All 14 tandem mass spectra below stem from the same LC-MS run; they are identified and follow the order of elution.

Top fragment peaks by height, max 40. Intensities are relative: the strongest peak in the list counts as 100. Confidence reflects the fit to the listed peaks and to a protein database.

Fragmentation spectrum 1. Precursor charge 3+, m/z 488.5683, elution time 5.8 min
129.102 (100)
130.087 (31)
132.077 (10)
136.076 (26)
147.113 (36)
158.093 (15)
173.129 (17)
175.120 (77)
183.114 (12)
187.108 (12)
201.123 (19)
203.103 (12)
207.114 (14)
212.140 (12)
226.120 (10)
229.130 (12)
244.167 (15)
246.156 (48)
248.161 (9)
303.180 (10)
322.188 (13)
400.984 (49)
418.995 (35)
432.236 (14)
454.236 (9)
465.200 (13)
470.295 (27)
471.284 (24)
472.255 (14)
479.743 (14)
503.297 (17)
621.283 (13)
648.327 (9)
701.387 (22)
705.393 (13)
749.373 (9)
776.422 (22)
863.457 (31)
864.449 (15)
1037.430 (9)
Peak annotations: y1 +R (175.120); y2 +Q (303.180); y4 +SI (503.297); y1-NH3 (158.093); b2-H2O (226.120)
Peptide call: KDPNQSSGM(ox)SIQR 90%
Mods: oxidation on M9 | Elemental formula: C57H98N20O23S

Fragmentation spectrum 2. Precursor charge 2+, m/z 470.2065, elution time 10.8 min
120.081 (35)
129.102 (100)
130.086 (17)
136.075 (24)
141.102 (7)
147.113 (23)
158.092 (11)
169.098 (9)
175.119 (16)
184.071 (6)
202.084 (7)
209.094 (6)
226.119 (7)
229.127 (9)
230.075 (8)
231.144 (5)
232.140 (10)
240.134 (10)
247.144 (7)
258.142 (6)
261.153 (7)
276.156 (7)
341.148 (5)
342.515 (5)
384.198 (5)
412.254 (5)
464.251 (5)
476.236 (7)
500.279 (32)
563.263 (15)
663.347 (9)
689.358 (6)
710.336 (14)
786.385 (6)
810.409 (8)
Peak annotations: y1 +K (147.113); y2 +E (276.156); y4 +AE (476.236); y5 +S (563.263); y6 +F (710.336); b2 +ND (230.075); y1-H2O (129.102); y1-NH3 (130.086); y2-H2O (258.142); a2 (202.084); immonium F (120.081)
Peptide call: NDFSAEEK 99%
Mods: none | Elemental formula: C39H58N10O17

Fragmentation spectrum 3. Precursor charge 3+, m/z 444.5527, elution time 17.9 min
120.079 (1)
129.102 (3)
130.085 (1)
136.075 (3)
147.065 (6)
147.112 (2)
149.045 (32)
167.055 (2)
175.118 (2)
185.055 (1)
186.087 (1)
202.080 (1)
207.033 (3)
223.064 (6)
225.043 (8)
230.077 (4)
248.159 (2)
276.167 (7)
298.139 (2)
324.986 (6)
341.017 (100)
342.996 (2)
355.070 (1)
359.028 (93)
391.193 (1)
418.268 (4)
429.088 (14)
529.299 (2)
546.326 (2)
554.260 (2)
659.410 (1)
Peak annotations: y1 +R (175.118); y3 +DT (391.193); y4 +Y (554.260); b2 +KF (276.167); immonium F (120.079); immonium Y (136.075)
Peptide call: KFVM(ox)QGAYDTR 90%
Mods: oxidation on M4 | Elemental formula: C58H90N16O18S

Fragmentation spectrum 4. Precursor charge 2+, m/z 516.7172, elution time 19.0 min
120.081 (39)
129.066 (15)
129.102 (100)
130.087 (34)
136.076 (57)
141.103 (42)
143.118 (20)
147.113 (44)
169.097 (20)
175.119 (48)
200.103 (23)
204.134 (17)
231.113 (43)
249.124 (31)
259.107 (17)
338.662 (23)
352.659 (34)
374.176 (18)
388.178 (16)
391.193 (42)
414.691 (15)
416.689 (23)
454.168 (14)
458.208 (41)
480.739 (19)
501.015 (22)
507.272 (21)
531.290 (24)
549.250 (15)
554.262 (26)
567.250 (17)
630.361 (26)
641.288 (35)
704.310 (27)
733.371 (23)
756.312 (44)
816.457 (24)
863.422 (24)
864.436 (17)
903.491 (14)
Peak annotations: y1 +R (175.119); y3 +SE (391.193); y4 +Y (554.262); y5 +S (641.288); y6 +D (756.312); b2-H2O (259.107); a2 (249.124); immonium F (120.081); immonium Y (136.076)
Peptide call: EFDSYSER 99%
Mods: none | Elemental formula: C44H61N11O18

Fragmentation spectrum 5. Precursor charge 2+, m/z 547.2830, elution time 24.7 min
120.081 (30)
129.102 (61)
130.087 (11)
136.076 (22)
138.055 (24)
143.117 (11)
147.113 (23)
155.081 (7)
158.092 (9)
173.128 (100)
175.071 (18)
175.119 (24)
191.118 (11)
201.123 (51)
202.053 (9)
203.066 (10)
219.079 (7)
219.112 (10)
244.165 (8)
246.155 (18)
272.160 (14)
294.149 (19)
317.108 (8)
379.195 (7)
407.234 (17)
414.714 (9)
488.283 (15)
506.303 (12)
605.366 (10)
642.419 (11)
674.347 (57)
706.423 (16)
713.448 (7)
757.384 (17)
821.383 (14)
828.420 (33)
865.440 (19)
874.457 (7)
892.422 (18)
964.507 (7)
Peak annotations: y1 +K (147.113); y2 +M(ox) (294.149); y3 +L (407.234); y4 +V (506.303); y5 +V (605.366); y6 +T (706.423); b2 +DS (203.066); b3 +N (317.108); y1-H2O (129.102); y1-NH3 (130.087); y6-CH4SO (642.419); y8-NH3 (874.457); a2 (175.071)
Peptide call: DSNATVVLM(ox)K 99%
Mods: oxidation on M9 | Elemental formula: C45H80N12O17S
Probable second peptide in the scan: SLAM(ox)GELEAR/2 at m/z 546.77, with y1 (175.119); b2 (201.123); y2 (246.155); b3 (272.160); y4 (488.283); y6 (674.347); y7 (821.383); y8 (892.422)

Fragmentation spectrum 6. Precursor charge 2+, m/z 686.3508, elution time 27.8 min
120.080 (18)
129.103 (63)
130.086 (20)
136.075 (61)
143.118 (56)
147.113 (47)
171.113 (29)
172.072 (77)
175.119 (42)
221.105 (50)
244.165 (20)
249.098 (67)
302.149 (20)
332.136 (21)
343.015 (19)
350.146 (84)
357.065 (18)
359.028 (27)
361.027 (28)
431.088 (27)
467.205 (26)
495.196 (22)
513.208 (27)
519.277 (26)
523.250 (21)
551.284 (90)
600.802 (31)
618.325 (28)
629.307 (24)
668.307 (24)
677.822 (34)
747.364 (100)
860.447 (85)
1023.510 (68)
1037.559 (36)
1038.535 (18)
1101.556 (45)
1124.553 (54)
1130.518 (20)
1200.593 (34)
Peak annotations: y1 +K (147.113); y10 (1101.556); y10++ (551.284); b2 +GN (172.072); y1-H2O (129.103); y1-NH3 (130.086); y10-CH4SO (1037.559)
Peptide call: GNVPM(ox)NGTPEIVK 90%
Mods: oxidation on M5 | Elemental formula: C58H98N16O20S

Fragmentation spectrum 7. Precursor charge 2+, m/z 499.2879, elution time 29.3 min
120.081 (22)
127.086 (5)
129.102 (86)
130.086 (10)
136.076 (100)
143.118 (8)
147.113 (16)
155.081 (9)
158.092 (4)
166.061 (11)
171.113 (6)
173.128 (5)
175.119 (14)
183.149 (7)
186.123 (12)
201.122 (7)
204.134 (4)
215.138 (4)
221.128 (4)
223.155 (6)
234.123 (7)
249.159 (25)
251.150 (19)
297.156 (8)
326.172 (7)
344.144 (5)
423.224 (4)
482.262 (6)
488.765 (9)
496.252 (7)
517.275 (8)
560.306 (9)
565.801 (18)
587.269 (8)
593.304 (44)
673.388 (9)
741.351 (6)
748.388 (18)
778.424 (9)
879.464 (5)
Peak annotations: y1 +K (147.113); y6 (560.306); y7 +L (673.388); y1-H2O (129.102); y1-NH3 (130.086)
Peptide call: NPILGGVAEK 90%
Mods: none | Elemental formula: C44H76N12O14
Probable second peptide in the scan: YIDDLKDPGPTGKPYSAR/4 at m/z 499.01, with y1 (175.119); y4 (496.252); y5 (593.304); b6 (748.388); y7 (778.424); y8 (879.464)

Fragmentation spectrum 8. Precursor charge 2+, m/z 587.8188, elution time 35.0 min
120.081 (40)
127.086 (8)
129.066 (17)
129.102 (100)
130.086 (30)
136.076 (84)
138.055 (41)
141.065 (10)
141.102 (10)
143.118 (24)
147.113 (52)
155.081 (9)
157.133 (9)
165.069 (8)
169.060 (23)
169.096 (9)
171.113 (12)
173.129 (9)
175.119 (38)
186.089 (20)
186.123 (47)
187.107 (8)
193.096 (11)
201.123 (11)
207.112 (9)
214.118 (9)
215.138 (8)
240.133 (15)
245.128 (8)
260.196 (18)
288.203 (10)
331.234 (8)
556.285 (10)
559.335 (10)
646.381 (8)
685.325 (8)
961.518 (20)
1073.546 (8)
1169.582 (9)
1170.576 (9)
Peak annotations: y1 +K (147.113); y2 +L (260.196); y6 (646.381); y9 +SEV (961.518); b2 +NV (214.118); y1-H2O (129.102); y1-NH3 (130.086); a2 (186.123)
Peptide call: NVSEVADVTLK 90%
Mods: none | Elemental formula: C50H87N13O19

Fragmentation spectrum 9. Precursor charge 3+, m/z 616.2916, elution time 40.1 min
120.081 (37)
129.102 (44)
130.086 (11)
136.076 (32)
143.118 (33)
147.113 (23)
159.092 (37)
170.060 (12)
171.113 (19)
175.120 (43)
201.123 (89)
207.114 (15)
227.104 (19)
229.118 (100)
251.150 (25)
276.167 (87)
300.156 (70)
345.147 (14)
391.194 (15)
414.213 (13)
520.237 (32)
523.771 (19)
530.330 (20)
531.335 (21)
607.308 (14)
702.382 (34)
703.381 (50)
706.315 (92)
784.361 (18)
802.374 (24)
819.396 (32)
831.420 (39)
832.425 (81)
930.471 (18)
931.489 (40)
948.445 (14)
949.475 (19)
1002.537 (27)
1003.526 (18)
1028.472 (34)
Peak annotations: y1 +R (175.120); y2 +T (276.167); y3 +D (391.194); y4 +E (520.237); y5 +W (706.315); y6 +I (819.396); y7 +E (948.445); b2 +IH (251.150); b3 +Y (414.213); b7 (802.374); b9 +PE (1028.472); y5-NH3++ (345.147); b7-H2O (784.361); immonium Y (136.076); immonium W (159.092)
Peptide call: IHYETTGPEIWEDTR 99%
Mods: none | Elemental formula: C82H119N21O28

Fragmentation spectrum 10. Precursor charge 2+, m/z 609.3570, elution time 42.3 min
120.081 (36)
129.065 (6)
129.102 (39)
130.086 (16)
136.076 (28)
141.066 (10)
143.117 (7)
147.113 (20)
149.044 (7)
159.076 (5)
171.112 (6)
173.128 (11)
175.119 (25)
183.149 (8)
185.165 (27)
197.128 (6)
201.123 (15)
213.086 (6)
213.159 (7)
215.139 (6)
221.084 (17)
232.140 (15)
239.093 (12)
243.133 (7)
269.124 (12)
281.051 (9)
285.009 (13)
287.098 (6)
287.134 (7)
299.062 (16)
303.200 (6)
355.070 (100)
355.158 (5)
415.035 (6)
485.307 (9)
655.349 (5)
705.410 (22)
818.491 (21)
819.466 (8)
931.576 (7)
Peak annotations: y1 +K (147.113); y3 +GV (303.200); y7 (705.410); y8 +L (818.491); y9 +L (931.576); b2 +GT (159.076); b3 +Q (287.134); y1-H2O (129.102); y1-NH3 (130.086); b2-H2O (141.066); b3-H2O (269.124)
Peptide call: GTQLLSTTLGVK 99%
Mods: none | Elemental formula: C53H96N14O18

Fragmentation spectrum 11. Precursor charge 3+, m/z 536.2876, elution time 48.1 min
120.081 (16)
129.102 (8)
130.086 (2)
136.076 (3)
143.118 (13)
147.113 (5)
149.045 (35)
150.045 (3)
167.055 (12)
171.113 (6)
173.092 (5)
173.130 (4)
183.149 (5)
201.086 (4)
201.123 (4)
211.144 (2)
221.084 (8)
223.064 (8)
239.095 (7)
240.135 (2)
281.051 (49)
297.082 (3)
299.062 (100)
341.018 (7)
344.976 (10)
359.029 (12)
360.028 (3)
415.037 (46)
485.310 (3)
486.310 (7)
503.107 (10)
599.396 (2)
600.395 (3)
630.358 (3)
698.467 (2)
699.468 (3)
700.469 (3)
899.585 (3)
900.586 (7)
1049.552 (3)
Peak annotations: y1 +K (147.113); y9 (1049.552); y11++ +PI (630.358); b2 +AE (201.086); y1-H2O (129.102); y1-NH3 (130.086); a2 (173.092); immonium F (120.081)
Peptide call: AEFPIFDKIEVNGK 90%
Mods: none | Elemental formula: C75H115N17O22

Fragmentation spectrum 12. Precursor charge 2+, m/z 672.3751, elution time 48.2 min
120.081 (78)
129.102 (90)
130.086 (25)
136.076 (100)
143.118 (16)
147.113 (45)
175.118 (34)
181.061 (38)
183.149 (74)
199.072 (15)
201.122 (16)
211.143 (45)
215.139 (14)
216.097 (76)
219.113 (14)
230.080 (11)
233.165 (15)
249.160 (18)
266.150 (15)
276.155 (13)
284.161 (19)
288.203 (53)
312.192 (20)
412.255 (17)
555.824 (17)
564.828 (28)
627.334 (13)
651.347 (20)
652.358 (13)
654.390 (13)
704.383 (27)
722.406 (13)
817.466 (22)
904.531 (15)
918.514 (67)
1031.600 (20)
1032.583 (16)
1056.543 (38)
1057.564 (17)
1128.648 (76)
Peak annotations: y1 +K (147.113); y2 +E (276.155); y6 (704.383); y7 +I (817.466); y8 +T (918.514); y9 +L (1031.600); y10 +P (1128.648); y10++ (564.828); b2 +SQ (216.097); y1-H2O (129.102); y1-NH3 (130.086); y10-H2O++ (555.824); b2-NH3 (199.072); internal PLT (312.192); internal PLTISD (627.334)
Peptide call: SQPLTISDLIEK 99%
Mods: none | Elemental formula: C59H102N14O21

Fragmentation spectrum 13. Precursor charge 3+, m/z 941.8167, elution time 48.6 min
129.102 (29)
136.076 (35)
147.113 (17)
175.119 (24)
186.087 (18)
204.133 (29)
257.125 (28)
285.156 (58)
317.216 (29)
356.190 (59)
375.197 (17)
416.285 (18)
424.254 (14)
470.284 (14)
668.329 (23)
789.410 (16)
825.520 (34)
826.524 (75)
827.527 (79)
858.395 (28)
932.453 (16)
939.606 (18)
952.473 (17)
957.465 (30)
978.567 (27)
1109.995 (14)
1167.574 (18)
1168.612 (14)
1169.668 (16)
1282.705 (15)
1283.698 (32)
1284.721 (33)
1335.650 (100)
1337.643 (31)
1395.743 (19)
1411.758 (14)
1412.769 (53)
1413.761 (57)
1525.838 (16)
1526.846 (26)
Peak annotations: y1 +R (175.119); y3 +AE (375.197); y7 (789.410); y8 +Y (952.473); y12 (1335.650); y12++ (668.329); b8 (978.567); immonium Y (136.076)
Peptide call: QLQRPLIEYM(ox)SLPASQYSVLDAER 90%
Mods: oxidation on M10 | Elemental formula: C124H199N33O40S

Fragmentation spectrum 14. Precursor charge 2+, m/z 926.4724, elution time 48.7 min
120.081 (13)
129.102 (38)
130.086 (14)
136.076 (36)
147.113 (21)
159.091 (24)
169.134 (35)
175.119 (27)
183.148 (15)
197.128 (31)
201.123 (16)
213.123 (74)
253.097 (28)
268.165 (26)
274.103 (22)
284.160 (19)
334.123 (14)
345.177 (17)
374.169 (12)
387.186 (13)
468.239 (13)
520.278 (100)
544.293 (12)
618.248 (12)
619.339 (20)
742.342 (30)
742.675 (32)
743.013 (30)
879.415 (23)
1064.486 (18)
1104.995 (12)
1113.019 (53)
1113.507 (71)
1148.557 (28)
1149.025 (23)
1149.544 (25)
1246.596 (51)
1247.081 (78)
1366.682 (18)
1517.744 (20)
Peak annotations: y1 +K (147.113); y4 +PFE (520.278); y5 +V (619.339); y11 (1366.682); b2 +IS (201.123); b4 +EG (387.186); y1-H2O (129.102); y1-NH3 (130.086); b5-H2O (468.239); internal SEG (274.103); internal PFE (374.169); immonium F (120.081); immonium Y (136.076)
Peptide call: ISEGVYEENVIVPFEK 90%
Mods: none | Elemental formula: C85H130N18O28

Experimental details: Sample species: Arabidopsis thaliana. The study examines how Rubisco large subunit (RbcL) in Arabidopsis is processed at its N-terminus by chloroplast aminopeptidases (MetAP1C, AMPP2) and the acetyltransferase GNAT7. It asks how disrupting this pathway affects Rubisco assembly, stimulation and stability. This dataset is a quantitative proteome analysis related to AMPP2. The digest was prepared with trypsin. The spectra come from Orbitrap Exploris 480, and fragmentation was by HCD.